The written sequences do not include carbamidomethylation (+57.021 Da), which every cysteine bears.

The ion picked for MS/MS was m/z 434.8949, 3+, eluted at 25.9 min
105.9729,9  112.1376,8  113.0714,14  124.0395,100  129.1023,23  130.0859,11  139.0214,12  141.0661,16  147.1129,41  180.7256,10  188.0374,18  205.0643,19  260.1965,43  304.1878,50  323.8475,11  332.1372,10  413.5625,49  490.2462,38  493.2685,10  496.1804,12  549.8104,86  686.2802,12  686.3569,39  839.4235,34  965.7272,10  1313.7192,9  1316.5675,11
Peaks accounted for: 129.1023 -> y1-H2O; 130.0859 -> y1-NH3; 141.0661 -> b2-CH4SO; 147.1129 -> y1; 205.0643 -> b2; 260.1965 -> y2; 413.5625 -> prec-CH4SO+++; 493.2685 -> y8++; 549.8104 -> y9++
Peptide matches: {"GM[+15.9949]LERPVDEIK": "90%"}
Mods: oxidation on M2; Theoretical neutral mass: 1301.6649 Da; Matched intensity: 42%; Protein's organism: Synechocystis sp.; Precursor neutral mass: 1301.663 Da

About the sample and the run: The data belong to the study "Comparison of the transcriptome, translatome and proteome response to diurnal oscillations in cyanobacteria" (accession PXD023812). The origin of the sample is Synechocystis sp. PCC 6803 substr. GT-I. Protein cleavage by trypsin. The mass spectrometer used was Q Exactive HF, with HCD as the fragmentation method.